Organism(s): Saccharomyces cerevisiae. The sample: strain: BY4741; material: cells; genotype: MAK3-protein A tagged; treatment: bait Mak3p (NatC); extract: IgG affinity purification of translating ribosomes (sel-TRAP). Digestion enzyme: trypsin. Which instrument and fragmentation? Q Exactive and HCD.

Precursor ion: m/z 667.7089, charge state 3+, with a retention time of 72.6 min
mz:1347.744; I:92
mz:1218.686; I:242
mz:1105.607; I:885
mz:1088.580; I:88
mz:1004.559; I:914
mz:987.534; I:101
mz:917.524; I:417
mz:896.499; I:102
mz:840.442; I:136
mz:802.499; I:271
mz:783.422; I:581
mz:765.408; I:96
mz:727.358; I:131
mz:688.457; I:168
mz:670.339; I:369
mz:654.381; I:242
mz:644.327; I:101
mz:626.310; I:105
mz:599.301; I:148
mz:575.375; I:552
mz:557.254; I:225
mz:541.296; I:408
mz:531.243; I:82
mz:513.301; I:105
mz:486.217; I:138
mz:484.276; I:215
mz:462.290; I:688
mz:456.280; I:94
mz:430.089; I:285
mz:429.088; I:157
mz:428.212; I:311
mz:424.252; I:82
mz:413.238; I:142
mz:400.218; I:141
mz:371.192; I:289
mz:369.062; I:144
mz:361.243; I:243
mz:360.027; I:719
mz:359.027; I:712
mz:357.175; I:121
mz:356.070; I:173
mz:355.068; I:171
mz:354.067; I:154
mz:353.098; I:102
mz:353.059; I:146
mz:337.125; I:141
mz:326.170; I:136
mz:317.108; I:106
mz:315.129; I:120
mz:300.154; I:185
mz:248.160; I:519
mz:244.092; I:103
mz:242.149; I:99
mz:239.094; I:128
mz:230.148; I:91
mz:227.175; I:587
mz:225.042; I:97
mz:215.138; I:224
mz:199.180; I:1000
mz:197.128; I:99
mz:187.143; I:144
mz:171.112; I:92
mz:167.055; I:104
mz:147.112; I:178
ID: GIEQLESAIEKITEVITK
Reliability: 90%
Cleavages seen: 8 of 17
Protein: Eukaryotic translation initiation factor 2 subunit alpha (SUI2, P20459)
Residues the ladder does not order: G1-I2, S7-V15
Peak annotations: 248.160 y2, 541.296 b5, 670.339 b6, 428.212 b4, 361.243 y3, 300.154 b3, 147.112 y1, 400.218 a4, 513.301 a5, 171.112 b2, 230.148 y2-H2O